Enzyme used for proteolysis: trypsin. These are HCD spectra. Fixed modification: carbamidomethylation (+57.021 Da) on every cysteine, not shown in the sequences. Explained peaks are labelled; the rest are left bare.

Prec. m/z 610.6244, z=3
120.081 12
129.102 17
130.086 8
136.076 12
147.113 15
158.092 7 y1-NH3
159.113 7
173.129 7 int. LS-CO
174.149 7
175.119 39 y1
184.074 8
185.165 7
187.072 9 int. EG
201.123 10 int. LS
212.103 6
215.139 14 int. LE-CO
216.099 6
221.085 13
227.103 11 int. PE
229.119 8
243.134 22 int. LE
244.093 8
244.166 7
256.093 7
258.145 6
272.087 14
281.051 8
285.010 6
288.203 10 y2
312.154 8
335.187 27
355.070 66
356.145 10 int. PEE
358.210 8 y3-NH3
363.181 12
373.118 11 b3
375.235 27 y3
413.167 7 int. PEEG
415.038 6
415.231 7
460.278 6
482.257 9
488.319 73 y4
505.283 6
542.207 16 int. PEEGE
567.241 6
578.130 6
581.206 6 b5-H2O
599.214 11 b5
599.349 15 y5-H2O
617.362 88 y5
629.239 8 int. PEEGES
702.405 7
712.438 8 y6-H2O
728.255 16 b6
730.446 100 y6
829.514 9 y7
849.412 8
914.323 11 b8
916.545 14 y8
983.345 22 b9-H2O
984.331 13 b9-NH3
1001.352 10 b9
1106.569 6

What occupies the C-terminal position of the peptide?
Arginine (R).

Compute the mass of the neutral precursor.
Applying (m/z − 1.00728) × 3 yields 1828.851 Da.

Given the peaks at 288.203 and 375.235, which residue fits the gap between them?
Here the gap is 87.032, a match for serine (S) with its residue mass of 87.032.

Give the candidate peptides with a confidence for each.
CPN(+0.98)PEEGESVLELSLR
Match confidence: 0.99